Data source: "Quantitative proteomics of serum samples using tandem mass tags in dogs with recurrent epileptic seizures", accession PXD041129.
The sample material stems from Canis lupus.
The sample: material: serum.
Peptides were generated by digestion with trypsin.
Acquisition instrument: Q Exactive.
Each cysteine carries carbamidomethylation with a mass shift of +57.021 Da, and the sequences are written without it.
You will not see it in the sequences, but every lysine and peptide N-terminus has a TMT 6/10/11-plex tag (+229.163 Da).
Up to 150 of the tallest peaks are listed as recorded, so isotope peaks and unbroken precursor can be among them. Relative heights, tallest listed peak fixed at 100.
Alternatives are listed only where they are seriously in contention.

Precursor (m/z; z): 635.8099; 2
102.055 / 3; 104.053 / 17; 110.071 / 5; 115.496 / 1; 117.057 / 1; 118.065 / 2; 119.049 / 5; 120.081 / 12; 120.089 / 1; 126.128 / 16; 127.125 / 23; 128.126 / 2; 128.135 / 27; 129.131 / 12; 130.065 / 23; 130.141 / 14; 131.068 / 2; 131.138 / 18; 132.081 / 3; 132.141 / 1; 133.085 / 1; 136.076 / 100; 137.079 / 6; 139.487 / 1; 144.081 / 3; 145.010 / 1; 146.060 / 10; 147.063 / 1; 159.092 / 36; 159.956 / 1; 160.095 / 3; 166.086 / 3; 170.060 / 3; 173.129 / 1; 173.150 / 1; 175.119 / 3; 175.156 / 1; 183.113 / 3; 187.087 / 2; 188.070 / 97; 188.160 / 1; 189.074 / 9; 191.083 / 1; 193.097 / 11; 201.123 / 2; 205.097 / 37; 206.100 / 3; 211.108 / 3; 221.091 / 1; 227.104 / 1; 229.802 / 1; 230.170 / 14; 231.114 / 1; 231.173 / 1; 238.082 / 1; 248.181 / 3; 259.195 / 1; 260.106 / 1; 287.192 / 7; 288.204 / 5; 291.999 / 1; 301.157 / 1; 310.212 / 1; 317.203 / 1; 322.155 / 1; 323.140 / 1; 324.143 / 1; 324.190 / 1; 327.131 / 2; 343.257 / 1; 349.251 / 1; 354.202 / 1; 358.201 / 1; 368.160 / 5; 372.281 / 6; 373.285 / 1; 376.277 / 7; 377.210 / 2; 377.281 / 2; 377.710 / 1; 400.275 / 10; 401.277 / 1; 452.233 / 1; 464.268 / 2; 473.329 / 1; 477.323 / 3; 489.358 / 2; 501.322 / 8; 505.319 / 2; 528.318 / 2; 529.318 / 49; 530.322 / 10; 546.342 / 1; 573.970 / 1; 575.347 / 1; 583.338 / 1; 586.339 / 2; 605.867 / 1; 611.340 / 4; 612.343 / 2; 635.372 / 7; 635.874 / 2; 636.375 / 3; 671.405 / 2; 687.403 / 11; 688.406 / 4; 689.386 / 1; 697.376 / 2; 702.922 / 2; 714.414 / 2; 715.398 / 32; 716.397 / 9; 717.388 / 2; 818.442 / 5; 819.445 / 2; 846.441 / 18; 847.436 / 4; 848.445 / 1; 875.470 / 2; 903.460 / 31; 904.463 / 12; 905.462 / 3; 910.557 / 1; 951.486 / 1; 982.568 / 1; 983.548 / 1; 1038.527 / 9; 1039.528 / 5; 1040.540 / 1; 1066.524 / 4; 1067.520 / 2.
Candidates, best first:
#1 GLEWMGYW	confident
PTMs: only the fixed ones
Elemental formula: C59[13C]4H84N11[15N]O14S
Share of listed intensity explained: 66%
Bond coverage: 7 of 7
Precursor neutral mass: 1269.605 Da
Order taken from the database: none
Identified fragments: 205.097 y1; 368.160 y2; 287.192 b1; 400.275 b2; 529.318 b3; 715.398 b4; 846.441 b5; 903.460 b6; 1066.524 b7; 187.087 y1-H2O; 259.195 a1; 372.281 a2; 501.322 a3; 687.403 a4; 818.442 a5; 875.470 a6; 1038.527 a7; 193.097 int. GY-CO; 221.091 int. GY; 102.055 Imm-E; 104.053 Imm-M; 136.076 Imm-Y; 159.092 Imm-W; 230.170 cleaved tag; 126.128 reporter; 127.125 reporter; 128.126 reporter; 128.135 reporter; 129.131 reporter; 130.141 reporter; 131.138 reporter; 132.141 reporter 13C; 137.079 Imm-Y 13C; 160.095 Imm-W 13C; 206.100 y1 13C; 231.173 cleaved tag 13C; 373.285 a2 13C; 401.277 b2 13C; 530.322 b3 13C; 688.406 a4 13C; 716.397 b4 13C; 819.445 a5 13C; 904.463 b6 13C; 905.462 b6 13C2; 1039.528 a7 13C; 1040.540 a7 13C2; 1067.520 b7 13C